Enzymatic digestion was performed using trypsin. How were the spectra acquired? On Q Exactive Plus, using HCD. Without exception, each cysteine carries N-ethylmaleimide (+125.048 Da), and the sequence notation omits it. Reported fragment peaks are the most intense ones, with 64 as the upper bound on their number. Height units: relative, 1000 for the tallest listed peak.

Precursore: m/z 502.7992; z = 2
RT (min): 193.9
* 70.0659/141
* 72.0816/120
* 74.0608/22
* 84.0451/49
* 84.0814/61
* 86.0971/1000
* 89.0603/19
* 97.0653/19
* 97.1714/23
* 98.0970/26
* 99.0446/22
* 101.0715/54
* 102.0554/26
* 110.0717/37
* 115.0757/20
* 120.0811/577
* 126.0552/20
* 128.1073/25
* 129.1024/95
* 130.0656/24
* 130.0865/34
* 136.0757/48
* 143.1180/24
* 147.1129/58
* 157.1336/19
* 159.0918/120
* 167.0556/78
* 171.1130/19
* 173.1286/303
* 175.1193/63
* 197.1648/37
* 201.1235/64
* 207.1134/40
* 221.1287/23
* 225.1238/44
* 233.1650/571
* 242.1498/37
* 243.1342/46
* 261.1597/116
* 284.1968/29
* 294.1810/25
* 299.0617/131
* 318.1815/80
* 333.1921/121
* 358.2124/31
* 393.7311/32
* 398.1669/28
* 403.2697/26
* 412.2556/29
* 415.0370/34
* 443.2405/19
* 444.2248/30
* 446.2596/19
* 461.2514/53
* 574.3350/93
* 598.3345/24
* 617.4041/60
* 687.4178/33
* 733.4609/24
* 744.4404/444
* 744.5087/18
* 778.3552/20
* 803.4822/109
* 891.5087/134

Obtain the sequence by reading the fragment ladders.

The precursor's neutral mass is 1003.584 Da, given m/z 502.7992 and charge 2+.

y series, C-terminal residue first, counted from water plus a proton (19.018):
y1 147.1129: +128.0951 = K
y2 333.1921: +186.0792 = W
y3 461.2514: +128.0593 = Q
y4 574.3350: +113.0836 = L/I
y5 687.4178: +113.0828 = L/I
y6 744.4404: +57.0226 = G
y7 891.5087: +147.0683 = F
Remaining mass between the last y ion and MH+: 113.08 = L/I

b-ion series, N-terminus onward, starting at 1.007 (a proton):
b2 261.1597: +260.1524 = possibly F + L/I
b3 318.1815: +57.0218 = G

It matches LFGLLQWK, which is 1003.585 Da by calculation. Note that the steps do not separate L from I.

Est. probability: 0.99
Assigned peaks: 84.0451 imm(Q-NH3) | 84.0814 imm(K-NH3) | 86.0971 imm(L/I) | 101.0715 imm(Q) | 120.0811 imm(F) | 129.1024 y1-H2O | 130.0865 y1-NH3 | 143.1180 internal GL-CO | 147.1129 y1 | 159.0918 imm(W) | 171.1130 internal GL | 233.1650 a2 | 242.1498 internal LQ | 261.1597 b2 | 284.1968 internal GLL | 318.1815 b3 | 333.1921 y2 | 412.2556 internal GLLQ | 443.2405 y3-H2O | 444.2248 y3-NH3 | 446.2596 y7(2+) | 461.2514 y3 | 574.3350 y4 | 687.4178 y5 | 744.4404 y6 | 891.5087 y7